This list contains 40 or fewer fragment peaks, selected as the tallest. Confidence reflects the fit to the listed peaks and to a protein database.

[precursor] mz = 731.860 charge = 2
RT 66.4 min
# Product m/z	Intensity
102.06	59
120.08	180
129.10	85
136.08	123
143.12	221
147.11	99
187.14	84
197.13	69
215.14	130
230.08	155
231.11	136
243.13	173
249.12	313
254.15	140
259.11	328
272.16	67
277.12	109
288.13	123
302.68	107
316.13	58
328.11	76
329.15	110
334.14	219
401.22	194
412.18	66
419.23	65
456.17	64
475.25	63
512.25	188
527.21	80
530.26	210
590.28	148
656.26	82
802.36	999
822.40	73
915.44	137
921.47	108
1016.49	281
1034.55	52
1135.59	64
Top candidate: EFGITIPDDQAEK (firm, 99%)
PTMs: none | Chemical formula: C64H99N15O24 | Share of listed intensity explained: 70% | Backbone bonds with an ion: 8 of 12 | Neutral mass: 1461.705 Da | Residues the ladder does not order: E1-F2, P7-D8, Q10-E12
Annotated peaks: 102.06 a1+ | 120.08 F immonium | 129.10 y1-H2O+ | 147.11 y1+ | 187.14 int IT-CO | 197.13 int IT-H2O | 215.14 int IT | 249.12 a2+ | 254.15 int GIT-H2O | 259.11 b2-H2O+ | 272.16 int GIT | 277.12 b2+ | 316.13 b3-H2O+ | 328.11 int PDD | 329.15 int QAE | 334.14 b3+ | 419.23 int FGIT | 456.17 int PDDQ | 475.25 y4+ | 527.21 int PDDQA | 530.26 b5-H2O+ | 590.28 y5+ | 656.26 int PDDQAE | 802.36 y7+ | 915.44 y8+ | 1016.49 y9+

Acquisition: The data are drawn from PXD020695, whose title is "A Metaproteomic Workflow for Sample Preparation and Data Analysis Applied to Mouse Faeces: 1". Sample details: organism: mouse gut metagenome; material: faeces. Digestion was done with trypsin. MS instrument: Q Exactive HF | fragmentation: HCD.